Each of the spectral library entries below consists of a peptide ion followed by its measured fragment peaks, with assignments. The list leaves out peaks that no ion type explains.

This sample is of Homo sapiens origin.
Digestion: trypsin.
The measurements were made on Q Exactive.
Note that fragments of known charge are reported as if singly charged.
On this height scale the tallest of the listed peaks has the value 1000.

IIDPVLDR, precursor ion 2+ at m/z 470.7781
169.132;16 <int PV-CO>
175.118;119 <y1>
197.127;14 <int PV>
199.180;315 <a2>
227.175;76 <b2>
229.118;11 <int ID>
290.145;14 <y2>
300.179;59 <y5^2>
312.154;12 <int DPV>
342.202;37 <b3>
357.692;12 <y6^2>
403.230;45 <y3>
425.239;12 <int IDPV>
502.300;49 <y4>
599.349;1000 <y5>
714.375;475 <y6>
827.454;91 <y7>
Assignment confidence: 0.99